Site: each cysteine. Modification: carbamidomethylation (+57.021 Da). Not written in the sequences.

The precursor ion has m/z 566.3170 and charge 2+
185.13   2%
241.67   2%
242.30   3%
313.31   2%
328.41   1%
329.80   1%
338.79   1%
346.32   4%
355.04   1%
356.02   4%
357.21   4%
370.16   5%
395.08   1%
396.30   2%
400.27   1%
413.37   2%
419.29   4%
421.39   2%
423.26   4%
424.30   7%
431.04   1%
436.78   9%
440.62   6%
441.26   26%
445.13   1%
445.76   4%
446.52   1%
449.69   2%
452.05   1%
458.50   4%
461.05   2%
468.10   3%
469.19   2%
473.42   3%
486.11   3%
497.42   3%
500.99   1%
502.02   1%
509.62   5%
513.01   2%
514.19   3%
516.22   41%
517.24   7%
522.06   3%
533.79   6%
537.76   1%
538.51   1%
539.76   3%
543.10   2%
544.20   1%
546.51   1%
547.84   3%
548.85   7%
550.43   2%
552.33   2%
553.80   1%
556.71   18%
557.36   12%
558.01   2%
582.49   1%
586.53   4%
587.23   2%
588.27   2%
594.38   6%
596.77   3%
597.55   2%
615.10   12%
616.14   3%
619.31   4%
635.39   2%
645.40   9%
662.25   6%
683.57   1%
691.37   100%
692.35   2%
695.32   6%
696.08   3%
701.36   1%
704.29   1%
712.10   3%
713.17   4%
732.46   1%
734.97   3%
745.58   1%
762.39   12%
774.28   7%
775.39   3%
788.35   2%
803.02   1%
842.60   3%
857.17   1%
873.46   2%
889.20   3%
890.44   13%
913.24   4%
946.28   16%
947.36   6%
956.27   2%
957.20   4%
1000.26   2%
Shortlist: {"LQQAPPPPQR": "very strong, 99%"}
Monoisotopic mass: 1130.6196 Da
Mass error: -0.2 ppm
Intensity explained: 36%
Backbone bonds with an ion: 5 of 9
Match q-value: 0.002
Order taken from the database: L1-Q2, P7-R10
Marked peaks:
- b3, 370.16
- b4-H2O, 423.26
- b4, 441.26
- y8²⁺, 445.76
- precursor-H2O²⁺, 557.36
- y5, 594.38
- b6, 635.39
- y6, 691.37
- y6 M+1, 692.35
- y7, 762.39
- y8-NH3, 873.46
- y8, 890.44

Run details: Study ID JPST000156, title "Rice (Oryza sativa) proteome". Taxonomy: Oryza sativa. Sample conditions: material: undifferentiated cultured cells; extract: tryptic digest; fraction: SCX fraction 2. Digestion protease: trypsin. Spectra from LTQ Orbitrap. Fragment masses are of low resolution, good to about 0.5 m/z.